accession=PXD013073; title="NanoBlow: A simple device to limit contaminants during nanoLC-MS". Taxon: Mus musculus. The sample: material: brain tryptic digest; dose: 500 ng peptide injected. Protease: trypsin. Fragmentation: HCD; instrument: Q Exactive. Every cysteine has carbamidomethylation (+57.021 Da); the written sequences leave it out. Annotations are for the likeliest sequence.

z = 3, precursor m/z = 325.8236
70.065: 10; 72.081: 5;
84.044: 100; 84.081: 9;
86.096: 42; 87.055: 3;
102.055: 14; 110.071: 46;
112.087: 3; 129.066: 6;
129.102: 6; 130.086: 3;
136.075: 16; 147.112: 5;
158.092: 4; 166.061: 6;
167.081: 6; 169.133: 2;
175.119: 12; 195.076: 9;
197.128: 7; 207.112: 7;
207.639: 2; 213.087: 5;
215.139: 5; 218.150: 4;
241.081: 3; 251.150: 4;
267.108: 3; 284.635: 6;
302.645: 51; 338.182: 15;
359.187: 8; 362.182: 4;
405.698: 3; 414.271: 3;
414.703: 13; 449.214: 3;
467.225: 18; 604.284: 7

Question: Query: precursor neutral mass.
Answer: By the relation M = (m/z − 1.00728) × 3, M is 974.449 Da.

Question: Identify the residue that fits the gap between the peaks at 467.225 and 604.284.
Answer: gap=137.059; residue=histidine (H); residue mass=137.059

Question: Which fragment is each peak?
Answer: 175.119 -> y1+, 338.182 -> y2+, 467.225 -> y3+, 604.284 -> y4+, 302.645 -> y4++, 359.187 -> y5++, 158.092 -> y1-NH3+, 449.214 -> y3-H2O+, 414.703 -> y6-H2O++, 241.081 -> b2-H2O+, 102.055 -> a1+, 251.150 -> internal-IH, 267.108 -> internal-HE, 84.044 -> immonium E-H2O, 86.096 -> immonium L/I, 110.071 -> immonium H, 112.087 -> immonium R-NH3, 136.075 -> immonium Y

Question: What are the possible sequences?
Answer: EEIHEYR, probability 99%